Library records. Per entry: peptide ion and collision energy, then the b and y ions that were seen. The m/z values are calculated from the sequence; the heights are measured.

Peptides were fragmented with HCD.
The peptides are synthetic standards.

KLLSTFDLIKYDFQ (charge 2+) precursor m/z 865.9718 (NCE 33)
147.076; 100% y1
242.186; 43% b2
294.145; 36% y2
355.270; 49% b3
442.302; 13% b4
543.350; 14% b5
645.324; 5% y10++
661.890; 9% b11++
690.419; 12% b6
700.330; 63% y5
719.403; 30% b12++
805.445; 32% b7
813.414; 18% y6
918.529; 48% b8
1031.614; 59% b9
1041.525; 9% y8
1188.594; 8% y9
1289.641; 7% y10
1489.757; 7% y12

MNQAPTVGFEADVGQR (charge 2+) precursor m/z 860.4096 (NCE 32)
175.119; 4% y1
246.091; 15% b2
303.178; 1% y2
360.199; 7% y3
374.149; 37% b3
445.186; 20% b4
459.267; 23% y4
539.270; 1% y10++
542.239; 1% b5
574.294; 4% y5
638.320; 13% y12++
643.287; 1% b6
645.331; 9% y6
673.839; 2% y13++
742.355; 2% b7
774.374; 7% y7
799.377; 1% b8
921.442; 6% y8
946.445; 1% b9
978.464; 50% y9
1077.532; 10% y10
1178.580; 6% y11
1275.633; 100% y12
1346.670; 15% y13
1474.729; 1% y14

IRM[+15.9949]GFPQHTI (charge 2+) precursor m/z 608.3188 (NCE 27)
233.150; 27% y2
370.208; 35% y3
492.248; 70% b8++
542.771; 100% b9++
551.777; 38% y9++
595.320; 24% y5
621.318; 39% b5
846.429; 65% b7

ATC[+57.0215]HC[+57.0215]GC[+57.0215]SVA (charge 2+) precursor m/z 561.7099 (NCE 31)
173.092; 21% b2
189.123; 38% y2
276.155; 3% y3
333.123; 2% b3
344.121; 14% b6++
424.136; 16% b7++
467.652; 32% b8++
470.182; 12% b4
517.186; 5% b9++
630.212; 18% b5
687.234; 31% b6
790.297; 2% y7
847.264; 47% b7
934.296; 100% b8
950.328; 7% y8
1033.365; 4% b9
1051.375; 2% y9

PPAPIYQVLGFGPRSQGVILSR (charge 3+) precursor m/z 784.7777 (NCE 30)
175.119; 8% y1
195.113; 16% b2
266.150; 35% b3
363.203; 1% b4
375.235; 1% y3
476.287; 4% b5
585.341; 4% y11++
639.350; 1% b6
644.409; 1% y6
687.386; 14% y13++
743.928; 16% y14++
767.409; 1% b7
793.462; 18% y15++
857.492; 27% y16++
859.500; 1% y8
866.477; 2% b8
883.473; 4% b17++
933.007; 3% b18++
939.023; 56% y17++
989.549; 4% b19++
995.565; 17% y18++
1036.583; 1% b10
1044.092; 100% y19++
1046.091; 1% b20++
1079.610; 36% y20++
1089.607; 2% b21++
1128.137; 37% y21++

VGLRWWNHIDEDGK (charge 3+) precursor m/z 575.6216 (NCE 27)
147.113; 10% y1
157.097; 2% b2
204.134; 75% y2
319.161; 8% y3
407.190; 16% y7++
426.282; 3% b4
448.204; 8% y4
456.746; 3% b7++
464.212; 3% y8++
525.275; 50% b8++
557.252; 4% y9++
563.231; 34% y5
581.817; 24% b9++
612.362; 2% b5
639.331; 22% b10++
650.291; 1% y10++
676.315; 26% y6
703.852; 11% b11++
728.342; 3% y11++
761.365; 100% b12++
784.884; 2% y12++
789.876; 15% b13++
798.441; 8% b6
813.374; 30% y7
813.395; 30% y13++
912.484; 20% b7
927.417; 2% y8
1049.543; 6% b8